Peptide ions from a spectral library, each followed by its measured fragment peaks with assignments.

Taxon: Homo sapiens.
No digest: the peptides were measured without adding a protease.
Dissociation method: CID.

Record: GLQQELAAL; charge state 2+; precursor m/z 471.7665
  productMz:143.0813 | rel_int:3 | ion:AA internal
  productMz:143.1179 | rel_int:2 | ion:a2
  productMz:151.1352 | rel_int:3
  productMz:157.1334 | rel_int:2
  productMz:178.2478 | rel_int:2
  productMz:189.1238 | rel_int:2
  productMz:201.1236 | rel_int:2
  productMz:203.1391 | rel_int:33 | ion:y2
  productMz:219.1340 | rel_int:6
  productMz:256.1649 | rel_int:2 | ion:y3-H2O
  productMz:257.1241 | rel_int:3 | ion:QQ internal
  productMz:263.1029 | rel_int:4
  productMz:274.1761 | rel_int:37 | ion:y3
  productMz:299.1714 | rel_int:8 | ion:b3
  productMz:318.2022 | rel_int:7
  productMz:320.1615 | rel_int:2
  productMz:344.1821 | rel_int:2
  productMz:367.1971 | rel_int:1
  productMz:370.7003 | rel_int:4
  productMz:371.2180 | rel_int:8
  productMz:387.2599 | rel_int:36 | ion:y4
  productMz:397.7049 | rel_int:2
  productMz:399.2240 | rel_int:3
  productMz:406.2191 | rel_int:38
  productMz:413.7371 | rel_int:4
  productMz:427.2292 | rel_int:21 | ion:b4
  productMz:427.7439 | rel_int:2
  productMz:431.2859 | rel_int:5
  productMz:439.1985 | rel_int:2
  productMz:454.2634 | rel_int:4
  productMz:454.3280 | rel_int:2
  productMz:454.7435 | rel_int:2
  productMz:455.2489 | rel_int:15
  productMz:498.2931 | rel_int:2 | ion:y5-H2O
  productMz:513.2672 | rel_int:8
  productMz:516.3033 | rel_int:31 | ion:y5
  productMz:525.3397 | rel_int:2
  productMz:526.3431 | rel_int:2
  productMz:538.2632 | rel_int:2 | ion:b5-H2O
  productMz:539.2463 | rel_int:4 | ion:b5-NH3
  productMz:556.2729 | rel_int:41 | ion:b5
  productMz:591.3143 | rel_int:3
  productMz:622.3359 | rel_int:2
  productMz:626.3514 | rel_int:12 | ion:y6-H2O
  productMz:644.3619 | rel_int:13 | ion:y6
  productMz:652.3278 | rel_int:5 | ion:b6-NH3
  productMz:669.3575 | rel_int:78 | ion:b6
  productMz:679.3776 | rel_int:10
  productMz:683.3752 | rel_int:2
  productMz:698.3467 | rel_int:3
  productMz:698.4096 | rel_int:2
  productMz:722.3828 | rel_int:3 | ion:b7-H2O
  productMz:723.3686 | rel_int:4 | ion:b7-NH3
  productMz:725.4202 | rel_int:13
  productMz:740.3944 | rel_int:79 | ion:b7
  productMz:753.4998 | rel_int:3
  productMz:754.4094 | rel_int:4 | ion:y7-H2O
  productMz:793.4186 | rel_int:2 | ion:b8-H2O
  productMz:794.4061 | rel_int:8 | ion:b8-NH3
  productMz:811.3345 | rel_int:2
  productMz:811.4317 | rel_int:100 | ion:b8
  productMz:811.4991 | rel_int:1
  productMz:826.4678 | rel_int:7
  productMz:853.4788 | rel_int:3
Confidence: very high

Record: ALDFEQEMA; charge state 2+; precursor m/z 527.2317
  productMz:151.1312 | rel_int:4
  productMz:166.0863 | rel_int:4
  productMz:178.2432 | rel_int:4
  productMz:221.0956 | rel_int:11 | ion:y2
  productMz:235.1107 | rel_int:3
  productMz:235.1441 | rel_int:3
  productMz:263.1392 | rel_int:4
  productMz:267.1338 | rel_int:5
  productMz:300.1552 | rel_int:5 | ion:b3
  productMz:332.1277 | rel_int:9 | ion:y3-H2O
  productMz:334.1762 | rel_int:3
  productMz:350.1381 | rel_int:16 | ion:y3
  productMz:362.2078 | rel_int:3
  productMz:395.7363 | rel_int:5
  productMz:396.1889 | rel_int:3
  productMz:402.2549 | rel_int:5
  productMz:410.2067 | rel_int:4
  productMz:412.7535 | rel_int:3
  productMz:417.1879 | rel_int:3
  productMz:419.2295 | rel_int:4 | ion:a4
  productMz:428.1933 | rel_int:10
  productMz:444.7090 | rel_int:10
  productMz:447.2239 | rel_int:10 | ion:b4
  productMz:453.6936 | rel_int:5
  productMz:460.1865 | rel_int:4 | ion:y4-H2O
  productMz:461.2478 | rel_int:5
  productMz:468.7117 | rel_int:3
  productMz:469.2951 | rel_int:3
  productMz:478.1971 | rel_int:44 | ion:y4
  productMz:482.7079 | rel_int:43
  productMz:491.7188 | rel_int:6
  productMz:492.2513 | rel_int:3
  productMz:499.2863 | rel_int:4
  productMz:503.2318 | rel_int:3
  productMz:505.2314 | rel_int:5 | ion:LDFE internal
  productMz:505.7269 | rel_int:6
  productMz:509.2741 | rel_int:14
  productMz:509.7138 | rel_int:3
  productMz:510.2578 | rel_int:5
  productMz:576.2671 | rel_int:44 | ion:b5
  productMz:607.2397 | rel_int:11 | ion:y5
  productMz:614.3518 | rel_int:5
  productMz:642.3945 | rel_int:4
  productMz:643.3981 | rel_int:6
  productMz:682.3216 | rel_int:4
  productMz:704.3259 | rel_int:33 | ion:b6
  productMz:721.3715 | rel_int:8
  productMz:754.3091 | rel_int:6 | ion:y6
  productMz:774.4092 | rel_int:3
  productMz:790.4669 | rel_int:4
  productMz:791.4045 | rel_int:4
  productMz:803.5018 | rel_int:3
  productMz:815.3616 | rel_int:3 | ion:b7-H2O
  productMz:818.4790 | rel_int:7
  productMz:824.4988 | rel_int:6
  productMz:826.4110 | rel_int:7
  productMz:833.3688 | rel_int:100 | ion:b7
  productMz:842.5098 | rel_int:9
  productMz:887.4933 | rel_int:6
  productMz:889.4617 | rel_int:5
  productMz:921.4868 | rel_int:8
  productMz:946.3967 | rel_int:4 | ion:b8-H2O
  productMz:947.3839 | rel_int:6 | ion:b8-NH3
  productMz:964.4090 | rel_int:60 | ion:b8
Confidence: very high

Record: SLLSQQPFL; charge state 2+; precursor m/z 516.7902
  productMz:151.1295 | rel_int:5
  productMz:151.1372 | rel_int:4
  productMz:173.1282 | rel_int:5 | ion:a2
  productMz:178.2410 | rel_int:4
  productMz:178.2510 | rel_int:4
  productMz:182.0807 | rel_int:3
  productMz:201.1233 | rel_int:6 | ion:b2
  productMz:217.1330 | rel_int:3 | ion:PF-CO internal
  productMz:219.1334 | rel_int:7
  productMz:245.1277 | rel_int:4 | ion:PF internal
  productMz:269.1124 | rel_int:6
  productMz:269.1865 | rel_int:3
  productMz:279.1697 | rel_int:21 | ion:y2
  productMz:283.1276 | rel_int:3
  productMz:290.1705 | rel_int:6
  productMz:314.2069 | rel_int:14 | ion:b3
  productMz:316.1840 | rel_int:3
  productMz:337.7168 | rel_int:5
  productMz:376.2223 | rel_int:98 | ion:y3
  productMz:380.2438 | rel_int:3
  productMz:398.2037 | rel_int:3
  productMz:401.2384 | rel_int:8 | ion:b4
  productMz:422.7688 | rel_int:4
  productMz:437.2437 | rel_int:5
  productMz:441.2503 | rel_int:3
  productMz:442.7286 | rel_int:6
  productMz:451.2423 | rel_int:14
  productMz:457.7000 | rel_int:3
  productMz:465.2967 | rel_int:9
  productMz:472.7035 | rel_int:7
  productMz:476.2799 | rel_int:6
  productMz:479.6973 | rel_int:5
  productMz:480.2111 | rel_int:3
  productMz:485.2840 | rel_int:14
  productMz:485.7126 | rel_int:3
  productMz:486.2704 | rel_int:33 | ion:y4-H2O
  productMz:487.2548 | rel_int:7 | ion:y4-NH3
  productMz:493.2030 | rel_int:3
  productMz:493.2781 | rel_int:4
  productMz:494.7158 | rel_int:6
  productMz:495.2142 | rel_int:9
  productMz:498.7713 | rel_int:5
  productMz:499.2742 | rel_int:96
  productMz:501.0177 | rel_int:3
  productMz:501.7081 | rel_int:11
  productMz:529.2975 | rel_int:40 | ion:b5
  productMz:632.3362 | rel_int:6 | ion:y5
  productMz:639.3463 | rel_int:9 | ion:b6-H2O
  productMz:640.3335 | rel_int:5 | ion:b6-NH3
  productMz:652.2944 | rel_int:4
  productMz:657.3561 | rel_int:100 | ion:b6
  productMz:682.4136 | rel_int:4
  productMz:719.3711 | rel_int:26 | ion:y6
  productMz:722.3792 | rel_int:4
  productMz:743.3943 | rel_int:7
  productMz:753.4508 | rel_int:4
  productMz:765.3757 | rel_int:10
  productMz:814.4317 | rel_int:9
  productMz:832.4560 | rel_int:4 | ion:y7
  productMz:850.5095 | rel_int:3
  productMz:852.4051 | rel_int:3
  productMz:884.4495 | rel_int:4 | ion:b8-NH3
  productMz:900.4624 | rel_int:4
  productMz:901.4759 | rel_int:27 | ion:b8
Confidence: very high

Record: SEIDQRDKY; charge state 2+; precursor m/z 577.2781
  productMz:178.2414 | rel_int:5
  productMz:178.2514 | rel_int:4
  productMz:182.0812 | rel_int:5 | ion:y1
  productMz:189.0873 | rel_int:19 | ion:a2
  productMz:217.0819 | rel_int:61 | ion:b2
  productMz:221.0842 | rel_int:7
  productMz:281.0515 | rel_int:5
  productMz:285.0095 | rel_int:4
  productMz:310.1761 | rel_int:16 | ion:y2
  productMz:314.1714 | rel_int:4
  productMz:330.1661 | rel_int:10 | ion:b3
  productMz:346.1799 | rel_int:4 | ion:y5-H2O 2+
  productMz:355.0699 | rel_int:52
  productMz:355.1850 | rel_int:19 | ion:y5 2+
  productMz:378.7040 | rel_int:14
  productMz:387.7087 | rel_int:4
  productMz:400.2303 | rel_int:8 | ion:RDK internal
  productMz:412.6981 | rel_int:5 | ion:y6 2+
  productMz:415.0360 | rel_int:6
  productMz:425.2040 | rel_int:5 | ion:y3
  productMz:445.1930 | rel_int:23 | ion:b4
  productMz:460.2361 | rel_int:14 | ion:y7-H2O 2+
  productMz:460.7313 | rel_int:6 | ion:y7-NH3 2+
  productMz:469.2408 | rel_int:100 | ion:y7 2+
  productMz:477.7374 | rel_int:8 | ion:b8-H2O 2+
  productMz:478.2330 | rel_int:8 | ion:b8-NH3 2+
  productMz:486.7414 | rel_int:21 | ion:b8 2+
  productMz:495.7463 | rel_int:53
  productMz:524.2744 | rel_int:45
  productMz:524.6089 | rel_int:40
  productMz:524.7572 | rel_int:4 | ion:y8-H2O 2+
  productMz:524.9436 | rel_int:15
  productMz:528.2886 | rel_int:33 | ion:QRDK internal
  productMz:533.7612 | rel_int:7 | ion:y8 2+
  productMz:550.2634 | rel_int:8
  productMz:553.7047 | rel_int:4
  productMz:554.7766 | rel_int:6
  productMz:554.9001 | rel_int:52
  productMz:555.0998 | rel_int:50
  productMz:555.2170 | rel_int:4
  productMz:555.3015 | rel_int:23
  productMz:559.2667 | rel_int:18
  productMz:559.7649 | rel_int:18
  productMz:560.2579 | rel_int:7
  productMz:625.3049 | rel_int:5
  productMz:628.3042 | rel_int:6
  productMz:643.3165 | rel_int:63
  productMz:660.3190 | rel_int:5
  productMz:691.3531 | rel_int:13 | ion:y5-H2O
  productMz:692.3398 | rel_int:14 | ion:y5-NH3
  productMz:709.3632 | rel_int:95 | ion:y5
  productMz:729.3536 | rel_int:13 | ion:b6
  productMz:738.3894 | rel_int:6
  productMz:747.3621 | rel_int:5
  productMz:756.4008 | rel_int:58
  productMz:785.9082 | rel_int:11
  productMz:806.3780 | rel_int:7 | ion:y6-H2O
  productMz:807.3669 | rel_int:8 | ion:y6-NH3
  productMz:824.3907 | rel_int:60 | ion:y6
  productMz:839.4302 | rel_int:4
  productMz:844.3795 | rel_int:63 | ion:b7
  productMz:919.4633 | rel_int:6 | ion:y7-H2O
  productMz:937.4755 | rel_int:31 | ion:y7
  productMz:972.4757 | rel_int:19 | ion:b8
Confidence: very high

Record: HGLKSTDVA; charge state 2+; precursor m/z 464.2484
  productMz:151.1290 | rel_int:2
  productMz:151.1367 | rel_int:3
  productMz:178.2402 | rel_int:2
  productMz:178.2501 | rel_int:3
  productMz:195.0874 | rel_int:3 | ion:b2
  productMz:290.1602 | rel_int:1 | ion:b3-H2O
  productMz:303.6707 | rel_int:1 | ion:b6-H2O 2+
  productMz:308.1704 | rel_int:3 | ion:b3
  productMz:329.1769 | rel_int:1
  productMz:338.1825 | rel_int:1
  productMz:343.1736 | rel_int:1
  productMz:346.0101 | rel_int:4
  productMz:347.1868 | rel_int:2
  productMz:352.1790 | rel_int:4
  productMz:361.1852 | rel_int:3 | ion:b7-H2O 2+
  productMz:364.0212 | rel_int:1
  productMz:370.1902 | rel_int:7 | ion:b7 2+
  productMz:392.7066 | rel_int:1
  productMz:396.7211 | rel_int:1
  productMz:398.7039 | rel_int:2
  productMz:401.7134 | rel_int:4
  productMz:403.1816 | rel_int:1 | ion:STDV internal
  productMz:405.7267 | rel_int:15
  productMz:408.0102 | rel_int:2
  productMz:410.7190 | rel_int:10 | ion:b8-H2O 2+
  productMz:419.7240 | rel_int:35 | ion:b8 2+
  productMz:423.7315 | rel_int:1
  productMz:428.7285 | rel_int:2
  productMz:429.0881 | rel_int:1
  productMz:431.0863 | rel_int:4
  productMz:436.2662 | rel_int:2 | ion:b4
  productMz:440.8779 | rel_int:4
  productMz:441.7433 | rel_int:1
  productMz:442.1671 | rel_int:1
  productMz:445.8636 | rel_int:2
  productMz:446.1190 | rel_int:2
  productMz:446.1736 | rel_int:2
  productMz:446.2376 | rel_int:2
  productMz:446.3221 | rel_int:1
  productMz:447.1177 | rel_int:100
  productMz:448.6837 | rel_int:1
  productMz:606.3336 | rel_int:2 | ion:b6-H2O
  productMz:620.3243 | rel_int:2 | ion:y6
  productMz:624.3448 | rel_int:2 | ion:b6
  productMz:721.3616 | rel_int:6 | ion:b7-H2O
  productMz:733.4066 | rel_int:2 | ion:y7
  productMz:739.3734 | rel_int:5 | ion:b7
  productMz:755.3686 | rel_int:1
  productMz:790.4291 | rel_int:6 | ion:y8
Confidence: very high